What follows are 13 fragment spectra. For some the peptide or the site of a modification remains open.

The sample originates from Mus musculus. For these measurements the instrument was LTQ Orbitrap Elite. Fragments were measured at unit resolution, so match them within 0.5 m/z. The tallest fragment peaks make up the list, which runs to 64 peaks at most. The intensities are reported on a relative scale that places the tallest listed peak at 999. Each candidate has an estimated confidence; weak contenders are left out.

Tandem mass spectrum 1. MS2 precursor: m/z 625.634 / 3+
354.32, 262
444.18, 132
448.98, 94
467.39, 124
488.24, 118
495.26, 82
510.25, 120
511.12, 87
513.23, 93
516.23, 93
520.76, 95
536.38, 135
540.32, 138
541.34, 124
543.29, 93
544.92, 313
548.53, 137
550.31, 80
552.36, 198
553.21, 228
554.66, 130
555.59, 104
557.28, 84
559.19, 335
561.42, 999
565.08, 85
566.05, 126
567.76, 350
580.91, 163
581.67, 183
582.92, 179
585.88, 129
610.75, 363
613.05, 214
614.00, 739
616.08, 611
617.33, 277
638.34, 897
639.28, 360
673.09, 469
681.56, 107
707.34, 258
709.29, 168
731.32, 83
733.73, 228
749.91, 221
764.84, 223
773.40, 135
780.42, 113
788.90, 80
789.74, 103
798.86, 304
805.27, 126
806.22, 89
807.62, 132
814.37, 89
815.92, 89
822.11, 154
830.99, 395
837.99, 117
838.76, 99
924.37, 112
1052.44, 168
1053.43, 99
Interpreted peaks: 444.18 is y4; 467.39 is y8^2+; 513.23 is b5-18; 559.19 is y15^3+; 638.34 is y6; 639.28 is y6 iso1; 673.09 is y12^2+; 707.34 is y7-98 or b13-18^2+; 764.84 is b14^2+; 780.42 is y14^2+; 805.27 is y7; 814.37 is b8; 815.92 is b16-98^2+; 837.99 is y15^2+
Best match: EADSKPVSQKS(+79.97)PPPAEK
Confidence in the match: 0.99

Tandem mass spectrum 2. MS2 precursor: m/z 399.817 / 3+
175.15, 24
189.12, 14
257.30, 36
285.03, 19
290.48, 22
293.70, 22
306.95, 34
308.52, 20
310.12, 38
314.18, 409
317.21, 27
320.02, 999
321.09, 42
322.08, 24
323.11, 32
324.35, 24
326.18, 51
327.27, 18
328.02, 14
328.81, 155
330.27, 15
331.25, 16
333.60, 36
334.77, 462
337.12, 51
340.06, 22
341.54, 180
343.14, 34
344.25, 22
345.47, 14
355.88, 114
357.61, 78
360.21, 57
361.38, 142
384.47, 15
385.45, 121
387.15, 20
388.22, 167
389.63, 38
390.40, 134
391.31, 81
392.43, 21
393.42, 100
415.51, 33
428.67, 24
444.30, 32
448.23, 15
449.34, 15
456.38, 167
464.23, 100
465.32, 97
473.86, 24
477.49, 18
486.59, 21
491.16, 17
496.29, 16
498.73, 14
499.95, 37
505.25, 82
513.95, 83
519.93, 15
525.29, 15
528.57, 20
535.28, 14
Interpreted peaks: 175.15 is y1; 257.30 is b5-98^2+; 334.77 is b6^2+; 393.42 is y8-98^2+
Best match: M(+15.99)S(+79.97)KPAGSTS(+79.97)R
Confidence in the match: 0.40
Close rivals: M(+15.99)S(+79.97)KPAGS(+79.97)TSR 0.20; M(+15.99)SKPAGS(+79.97)TS(+79.97)R 0.20; M(+15.99)S(+79.97)KPAGST(+79.97)SR 0.05

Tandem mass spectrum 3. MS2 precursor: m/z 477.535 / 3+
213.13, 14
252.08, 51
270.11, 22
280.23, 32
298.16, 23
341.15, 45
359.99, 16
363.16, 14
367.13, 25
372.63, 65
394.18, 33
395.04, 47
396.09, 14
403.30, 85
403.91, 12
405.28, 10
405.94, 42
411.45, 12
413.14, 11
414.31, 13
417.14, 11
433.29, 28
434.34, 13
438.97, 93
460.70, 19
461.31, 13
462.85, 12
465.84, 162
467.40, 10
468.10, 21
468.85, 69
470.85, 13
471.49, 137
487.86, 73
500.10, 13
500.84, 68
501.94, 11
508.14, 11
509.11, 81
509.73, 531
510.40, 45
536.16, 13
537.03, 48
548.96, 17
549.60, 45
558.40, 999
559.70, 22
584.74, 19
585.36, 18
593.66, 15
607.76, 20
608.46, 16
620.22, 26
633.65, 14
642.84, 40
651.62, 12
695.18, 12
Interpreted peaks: 372.63 is b5^2+; 403.30 is y3; 465.84 is b7-98^2+; 471.49 is parent-18^3+; 509.11 is y7^2+; 558.40 is y8^2+
Best match: FS(+79.97)VS(+79.97)YQRLDR
Confidence in the match: 0.45
Close rivals: FS(+79.97)VSY(+79.97)QRLDR 0.40

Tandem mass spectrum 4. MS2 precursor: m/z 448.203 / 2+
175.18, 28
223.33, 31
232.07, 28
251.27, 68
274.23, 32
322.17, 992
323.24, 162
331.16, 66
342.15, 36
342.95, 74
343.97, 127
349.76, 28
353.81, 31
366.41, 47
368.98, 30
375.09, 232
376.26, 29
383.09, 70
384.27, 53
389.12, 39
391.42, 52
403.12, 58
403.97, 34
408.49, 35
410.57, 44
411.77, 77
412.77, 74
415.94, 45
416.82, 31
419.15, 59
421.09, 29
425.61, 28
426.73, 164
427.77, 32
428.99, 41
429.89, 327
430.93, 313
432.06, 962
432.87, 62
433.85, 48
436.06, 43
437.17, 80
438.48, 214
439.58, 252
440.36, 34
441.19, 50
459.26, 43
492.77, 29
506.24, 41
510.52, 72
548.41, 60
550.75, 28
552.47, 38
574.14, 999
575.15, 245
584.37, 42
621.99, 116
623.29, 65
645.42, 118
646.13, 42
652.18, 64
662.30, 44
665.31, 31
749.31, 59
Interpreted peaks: 322.17 is b3; 375.09 is b7^2+; 419.15 is b4; 459.26 is y4-18; 574.14 is y5; 662.30 is b6; 749.31 is b7
Best match: GPS(+79.97)PRSSK
Confidence in the match: 0.20
Close rivals: GPSPRS(+79.97)SK 0.10

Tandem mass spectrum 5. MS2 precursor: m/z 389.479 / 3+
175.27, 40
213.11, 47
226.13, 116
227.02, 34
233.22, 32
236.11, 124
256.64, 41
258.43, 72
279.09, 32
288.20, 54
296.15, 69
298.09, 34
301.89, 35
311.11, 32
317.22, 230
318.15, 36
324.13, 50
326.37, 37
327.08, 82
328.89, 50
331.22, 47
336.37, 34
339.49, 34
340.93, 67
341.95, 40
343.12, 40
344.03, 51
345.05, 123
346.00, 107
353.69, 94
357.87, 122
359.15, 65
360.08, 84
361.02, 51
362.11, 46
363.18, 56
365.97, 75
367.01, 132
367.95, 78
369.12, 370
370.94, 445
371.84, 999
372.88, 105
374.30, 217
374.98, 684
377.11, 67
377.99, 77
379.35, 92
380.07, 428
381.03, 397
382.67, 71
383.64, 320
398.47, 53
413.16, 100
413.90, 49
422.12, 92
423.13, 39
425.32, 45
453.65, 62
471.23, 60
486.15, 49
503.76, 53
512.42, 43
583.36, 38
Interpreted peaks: 317.22 is a3; 327.08 is b3-18; 345.05 is b3; 359.15 is y3; 383.64 is parent-18^3+
Best match: RTSS(+79.97)ES(+79.97)PSR
Confidence in the match: 0.55
Close rivals: RT(+79.97)SSES(+79.97)PSR 0.10; RTS(+79.97)SES(+79.97)PSR 0.10

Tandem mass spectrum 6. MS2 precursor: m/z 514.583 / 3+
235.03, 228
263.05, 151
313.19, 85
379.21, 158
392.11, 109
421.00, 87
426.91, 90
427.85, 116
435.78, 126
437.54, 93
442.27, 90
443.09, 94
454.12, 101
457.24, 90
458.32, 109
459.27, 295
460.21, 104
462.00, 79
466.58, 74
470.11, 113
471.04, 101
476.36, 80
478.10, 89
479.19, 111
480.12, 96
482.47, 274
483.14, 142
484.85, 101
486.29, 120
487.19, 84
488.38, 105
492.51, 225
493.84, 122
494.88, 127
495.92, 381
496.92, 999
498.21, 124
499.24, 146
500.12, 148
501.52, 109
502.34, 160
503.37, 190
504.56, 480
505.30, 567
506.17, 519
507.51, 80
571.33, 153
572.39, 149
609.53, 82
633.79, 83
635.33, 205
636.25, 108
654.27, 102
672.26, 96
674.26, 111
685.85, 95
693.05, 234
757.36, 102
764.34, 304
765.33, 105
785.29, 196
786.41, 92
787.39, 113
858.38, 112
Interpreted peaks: nothing assigned
Best match: unassigned

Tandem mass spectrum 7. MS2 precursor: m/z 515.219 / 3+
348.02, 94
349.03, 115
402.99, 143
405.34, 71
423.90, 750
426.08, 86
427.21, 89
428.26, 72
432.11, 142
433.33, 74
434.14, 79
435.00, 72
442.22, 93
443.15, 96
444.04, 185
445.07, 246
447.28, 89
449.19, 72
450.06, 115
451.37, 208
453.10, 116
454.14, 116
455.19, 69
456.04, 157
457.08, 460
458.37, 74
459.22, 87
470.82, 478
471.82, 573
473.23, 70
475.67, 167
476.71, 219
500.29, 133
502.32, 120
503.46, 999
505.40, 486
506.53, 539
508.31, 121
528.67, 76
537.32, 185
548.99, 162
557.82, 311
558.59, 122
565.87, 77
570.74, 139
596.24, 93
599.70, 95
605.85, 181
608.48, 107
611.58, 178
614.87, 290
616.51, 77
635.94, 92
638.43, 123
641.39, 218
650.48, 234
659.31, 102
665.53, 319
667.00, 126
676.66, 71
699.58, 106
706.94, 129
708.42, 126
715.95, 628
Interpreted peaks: 537.32 is y8^2+; 605.85 is y9^2+; 635.94 is b10^2+; 641.39 is y10^2+ or b6-98
Best match: YVAHS(+79.97)THVT(+79.97)NVR
Confidence in the match: 0.45
Close rivals: YVAHST(+79.97)HVT(+79.97)NVR 0.45

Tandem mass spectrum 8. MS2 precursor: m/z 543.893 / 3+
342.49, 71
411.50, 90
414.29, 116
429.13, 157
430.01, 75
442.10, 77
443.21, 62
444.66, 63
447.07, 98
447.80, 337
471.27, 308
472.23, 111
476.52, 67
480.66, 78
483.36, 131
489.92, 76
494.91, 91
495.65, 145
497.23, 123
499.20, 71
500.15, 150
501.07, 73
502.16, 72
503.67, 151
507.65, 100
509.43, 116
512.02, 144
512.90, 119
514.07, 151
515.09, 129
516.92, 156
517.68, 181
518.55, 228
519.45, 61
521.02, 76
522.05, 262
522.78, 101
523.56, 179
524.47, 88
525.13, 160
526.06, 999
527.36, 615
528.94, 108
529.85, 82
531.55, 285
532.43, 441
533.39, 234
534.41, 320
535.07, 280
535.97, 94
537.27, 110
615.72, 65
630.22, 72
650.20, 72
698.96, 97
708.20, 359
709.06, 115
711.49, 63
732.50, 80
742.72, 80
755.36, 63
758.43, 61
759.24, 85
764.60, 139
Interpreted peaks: nothing assigned
Best match: unidentified

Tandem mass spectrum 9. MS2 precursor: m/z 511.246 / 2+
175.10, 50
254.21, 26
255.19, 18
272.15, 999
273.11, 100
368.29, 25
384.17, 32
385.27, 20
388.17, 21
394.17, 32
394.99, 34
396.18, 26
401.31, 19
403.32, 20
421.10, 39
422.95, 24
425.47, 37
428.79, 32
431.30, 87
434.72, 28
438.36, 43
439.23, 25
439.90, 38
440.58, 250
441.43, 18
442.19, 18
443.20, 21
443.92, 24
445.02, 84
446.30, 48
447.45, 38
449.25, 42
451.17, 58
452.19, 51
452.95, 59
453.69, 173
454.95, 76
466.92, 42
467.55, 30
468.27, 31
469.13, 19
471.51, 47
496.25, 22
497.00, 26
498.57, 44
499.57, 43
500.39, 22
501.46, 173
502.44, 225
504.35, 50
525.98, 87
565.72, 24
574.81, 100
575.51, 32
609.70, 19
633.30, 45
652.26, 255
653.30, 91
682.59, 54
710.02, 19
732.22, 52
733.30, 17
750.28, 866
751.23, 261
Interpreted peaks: 175.10 is y1; 272.15 is y2; 368.29 is y3-17; 438.36 is b4-98; 453.69 is y7-18^2+; 468.27 is y4-18; 502.44 is parent-18^2+; 652.26 is b6-98; 732.22 is b6-18; 750.28 is b6; 751.23 is b6 iso1
Best match: PRDS(+79.97)TIPR
Confidence in the match: 0.80

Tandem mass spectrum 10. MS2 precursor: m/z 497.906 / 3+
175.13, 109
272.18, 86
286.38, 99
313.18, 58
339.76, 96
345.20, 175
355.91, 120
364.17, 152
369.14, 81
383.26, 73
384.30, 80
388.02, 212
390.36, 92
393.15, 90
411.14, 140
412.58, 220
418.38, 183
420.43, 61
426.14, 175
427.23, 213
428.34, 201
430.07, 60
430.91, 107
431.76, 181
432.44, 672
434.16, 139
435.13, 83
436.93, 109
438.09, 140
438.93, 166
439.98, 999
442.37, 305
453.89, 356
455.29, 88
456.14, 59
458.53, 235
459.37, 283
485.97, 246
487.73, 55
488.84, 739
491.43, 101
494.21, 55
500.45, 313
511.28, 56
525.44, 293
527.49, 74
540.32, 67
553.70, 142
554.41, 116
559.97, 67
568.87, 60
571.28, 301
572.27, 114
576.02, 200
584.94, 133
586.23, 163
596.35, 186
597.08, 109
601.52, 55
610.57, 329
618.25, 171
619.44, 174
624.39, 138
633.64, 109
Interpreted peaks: 175.13 is y1; 313.18 is a3; 453.89 is b8-18^2+; 455.29 is y3; 610.57 is b11-98^2+
Best match: LLNVVS(+79.97)MSIIS(+79.97)R
Confidence in the match: 0.60
Close rivals: LLNVVS(+79.97)MS(+79.97)IISR 0.20; LLNVVSMS(+79.97)IIS(+79.97)R 0.10

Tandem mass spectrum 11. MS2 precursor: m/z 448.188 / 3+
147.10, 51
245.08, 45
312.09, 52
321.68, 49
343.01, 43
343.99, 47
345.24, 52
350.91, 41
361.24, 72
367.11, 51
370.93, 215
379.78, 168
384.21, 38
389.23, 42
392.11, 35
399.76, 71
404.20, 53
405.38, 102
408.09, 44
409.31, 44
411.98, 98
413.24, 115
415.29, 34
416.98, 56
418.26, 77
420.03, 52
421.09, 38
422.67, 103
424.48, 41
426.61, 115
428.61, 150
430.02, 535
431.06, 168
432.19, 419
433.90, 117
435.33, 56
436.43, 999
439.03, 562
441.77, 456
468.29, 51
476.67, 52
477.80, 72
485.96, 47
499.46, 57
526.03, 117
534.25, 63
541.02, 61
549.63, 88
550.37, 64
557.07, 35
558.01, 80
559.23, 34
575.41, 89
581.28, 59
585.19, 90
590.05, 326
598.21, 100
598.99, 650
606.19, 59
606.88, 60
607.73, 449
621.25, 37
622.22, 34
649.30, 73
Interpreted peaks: 245.08 is b2; 405.38 is y9^3+; 436.43 is y6^2+; 549.63 is y8^2+; 585.19 is b9^2+; 598.21 is y9-18^2+; 607.73 is y9^2+
Best match: EDPEIHGY(+79.97)FR
Confidence in the match: 0.50

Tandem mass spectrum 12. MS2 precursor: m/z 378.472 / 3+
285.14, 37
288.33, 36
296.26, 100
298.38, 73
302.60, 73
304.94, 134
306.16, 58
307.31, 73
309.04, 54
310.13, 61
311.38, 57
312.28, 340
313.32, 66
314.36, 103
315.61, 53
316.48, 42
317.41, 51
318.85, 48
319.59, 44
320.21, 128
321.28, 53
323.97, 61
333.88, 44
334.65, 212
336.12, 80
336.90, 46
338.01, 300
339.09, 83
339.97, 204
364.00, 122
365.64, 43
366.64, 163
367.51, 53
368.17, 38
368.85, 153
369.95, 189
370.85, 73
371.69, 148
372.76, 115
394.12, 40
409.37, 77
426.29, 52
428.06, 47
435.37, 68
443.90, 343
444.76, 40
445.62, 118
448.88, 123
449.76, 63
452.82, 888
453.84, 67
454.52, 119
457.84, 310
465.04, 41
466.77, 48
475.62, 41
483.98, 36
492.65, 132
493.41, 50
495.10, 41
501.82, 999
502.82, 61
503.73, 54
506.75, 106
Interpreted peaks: nothing assigned
Best match: no peptide assigned

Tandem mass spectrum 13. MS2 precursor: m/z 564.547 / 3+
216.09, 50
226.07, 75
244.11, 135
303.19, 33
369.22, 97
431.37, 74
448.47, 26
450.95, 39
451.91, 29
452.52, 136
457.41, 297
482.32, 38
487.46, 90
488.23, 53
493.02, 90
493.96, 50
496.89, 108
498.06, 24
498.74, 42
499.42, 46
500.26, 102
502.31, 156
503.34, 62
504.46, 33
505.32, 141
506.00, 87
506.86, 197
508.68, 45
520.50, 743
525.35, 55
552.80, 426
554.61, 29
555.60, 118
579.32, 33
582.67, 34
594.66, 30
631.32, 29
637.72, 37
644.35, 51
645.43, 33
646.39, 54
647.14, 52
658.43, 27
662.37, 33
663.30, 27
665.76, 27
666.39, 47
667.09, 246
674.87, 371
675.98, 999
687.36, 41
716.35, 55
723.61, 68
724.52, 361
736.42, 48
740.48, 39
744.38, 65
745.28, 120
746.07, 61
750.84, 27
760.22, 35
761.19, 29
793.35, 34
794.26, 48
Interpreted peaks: 226.07 is b2; 244.11 is y2-17; 500.26 is b9-98^2+ or y7-18^2+; 552.80 is y9-98^2+; 667.09 is b11-98^2+; 724.52 is b12-98^2+
Best match: PKS(+79.97)PQGFFQS(+79.97)S(+79.97)NK
Confidence in the match: 0.98